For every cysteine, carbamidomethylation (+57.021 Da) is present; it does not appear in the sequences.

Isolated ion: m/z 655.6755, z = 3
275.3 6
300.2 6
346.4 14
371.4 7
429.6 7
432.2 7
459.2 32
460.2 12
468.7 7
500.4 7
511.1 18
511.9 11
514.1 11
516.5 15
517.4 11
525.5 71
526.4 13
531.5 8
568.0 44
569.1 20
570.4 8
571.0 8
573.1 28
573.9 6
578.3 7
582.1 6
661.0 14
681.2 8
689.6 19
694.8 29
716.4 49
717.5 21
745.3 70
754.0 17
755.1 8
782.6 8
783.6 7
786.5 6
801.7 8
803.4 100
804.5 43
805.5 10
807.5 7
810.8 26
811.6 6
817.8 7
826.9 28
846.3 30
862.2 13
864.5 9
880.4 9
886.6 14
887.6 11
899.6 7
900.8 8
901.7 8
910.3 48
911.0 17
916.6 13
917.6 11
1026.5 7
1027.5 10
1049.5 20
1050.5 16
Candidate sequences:
- IERGEGPFYLSAGEIAQK (prob. 99%)
Molecular formula: C88H137N23O28 | Precursor mass error: +2.2 ppm | Matched intensity: 61% | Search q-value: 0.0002 | Organism: Bdellovibrio bacteriovorus | Stretches of unproven order: I1-E2, R3-F8
Peaks accounted for:
mz,ion
275.3,y2 +QK
346.4,y3 +A
716.4,y7
803.4,y8 +S
916.6,y9 +L
862.2,y16++
886.6,b8
1049.5,b9 +Y
525.5,b9++
582.1,b10++ +L
661.0,b12++ +SA
689.6,b13++ +G
754.0,b14++ +E
810.8,b15++ +I
846.3,b16++ +A
910.3,b17++ +Q
786.5,y8-NH3
899.6,y9-NH3
573.1,b10-H2O++
371.4,a3
459.2,y4 or y9++
745.3,b14-H2O++ or b14-NH3++
717.5,y7 iso1
804.5,y8 iso1
1050.5,b9 iso1

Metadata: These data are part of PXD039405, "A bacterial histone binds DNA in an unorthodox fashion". The study tests whether the histone-fold protein Bd0055 is an abundant chromatin component in the predatory bacterium Bdellovibrio bacteriovorus. Label-free proteomics was done on whole cell extracts of attack-phase cells and on sucrose-gradient fractions (soluble top fraction versus nucleoid fraction) to measure protein abundance and nucleoid enrichment. This deposit holds whole cell extract runs and top-fraction runs, each in duplicate. Recorded for this sample: organism: Bdellovibrio bacteriovorus; material: cells; extract: sucrose gradient top fraction (soluble cytosolic proteins); method: LTQ Orbitrap Velos, CID, 120 min stepped gradient. For digestion, trypsin was used. Fragmentation method: CID. The fragment scans are low resolution (about ±0.5 m/z).